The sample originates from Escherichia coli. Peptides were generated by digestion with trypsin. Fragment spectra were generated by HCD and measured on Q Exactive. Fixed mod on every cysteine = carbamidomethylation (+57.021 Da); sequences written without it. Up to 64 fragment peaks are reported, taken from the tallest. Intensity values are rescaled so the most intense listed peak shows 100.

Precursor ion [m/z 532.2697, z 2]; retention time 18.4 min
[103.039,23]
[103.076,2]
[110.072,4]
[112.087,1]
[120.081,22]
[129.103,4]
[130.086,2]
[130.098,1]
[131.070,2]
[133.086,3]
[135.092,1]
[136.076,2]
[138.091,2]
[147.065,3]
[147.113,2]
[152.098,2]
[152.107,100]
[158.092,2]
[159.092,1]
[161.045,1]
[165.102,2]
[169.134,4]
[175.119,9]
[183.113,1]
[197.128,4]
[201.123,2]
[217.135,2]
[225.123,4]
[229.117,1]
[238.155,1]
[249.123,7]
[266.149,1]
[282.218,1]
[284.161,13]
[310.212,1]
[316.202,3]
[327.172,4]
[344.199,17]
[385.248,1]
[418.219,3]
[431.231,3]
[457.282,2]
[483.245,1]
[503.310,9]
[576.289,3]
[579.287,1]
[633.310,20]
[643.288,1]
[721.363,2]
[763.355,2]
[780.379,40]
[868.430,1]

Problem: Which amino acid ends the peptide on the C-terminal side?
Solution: The residue is arginine (R).

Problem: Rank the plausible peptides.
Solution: SK[Crotonyl]FGGSAWR
ID confidence: 99%

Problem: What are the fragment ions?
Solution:
- 780.379: y7
- 120.081: Imm-F
- 633.310: y6
- 284.161: b2
- 175.119: y1
- 576.289: y5
- 431.231: b3
- 763.355: y7-NH3
- 158.092: y1-NH3
- 266.149: b2-H2O
- 112.087: Imm-R-NH3
- 159.092: Imm-W

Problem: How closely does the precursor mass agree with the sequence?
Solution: The theoretical value, m/z 532.2696, yields a relative error of +0.2 ppm.

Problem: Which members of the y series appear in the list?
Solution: y1, y5, y6 and y7.

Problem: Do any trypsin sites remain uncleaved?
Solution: The peptide contains none.

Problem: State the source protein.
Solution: Trehalose-6-phosphate hydrolase (treC, P28904), residues 143 to 151.